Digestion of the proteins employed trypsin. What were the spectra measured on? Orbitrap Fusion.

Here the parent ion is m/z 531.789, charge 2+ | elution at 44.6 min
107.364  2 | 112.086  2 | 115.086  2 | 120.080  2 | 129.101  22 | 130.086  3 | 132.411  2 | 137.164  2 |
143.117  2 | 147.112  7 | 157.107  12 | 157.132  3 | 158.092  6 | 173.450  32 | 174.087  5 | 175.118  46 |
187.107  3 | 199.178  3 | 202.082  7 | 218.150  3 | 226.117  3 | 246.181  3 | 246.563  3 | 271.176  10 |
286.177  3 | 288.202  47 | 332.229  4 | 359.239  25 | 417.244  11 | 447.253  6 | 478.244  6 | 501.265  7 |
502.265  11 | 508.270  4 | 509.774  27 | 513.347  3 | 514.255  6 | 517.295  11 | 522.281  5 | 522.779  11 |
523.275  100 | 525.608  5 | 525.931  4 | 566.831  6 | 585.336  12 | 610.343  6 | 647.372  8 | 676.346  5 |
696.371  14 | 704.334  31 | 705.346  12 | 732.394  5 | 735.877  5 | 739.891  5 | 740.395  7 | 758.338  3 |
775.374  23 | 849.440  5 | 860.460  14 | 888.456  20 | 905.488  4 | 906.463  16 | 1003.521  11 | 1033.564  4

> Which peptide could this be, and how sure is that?
RGYTPEAIR
P(correct): 0.99

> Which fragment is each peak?
- 523.275: p-NH3^2+
- 288.202: y2
- 175.118: y1
- 704.334: b6
- 359.239: y3
- 775.374: b7
- 888.456: b8
- 906.463: y8
- 860.460: a8
- 157.107: y1-H2O
- 585.336: y5
- 522.779: p-H2O^2+
- 271.176: y2-NH3
- 478.244: b4
- 158.092: y1-NH3
- 849.440: y7
- 758.338: b7-NH3
- 112.086: imm R-NH3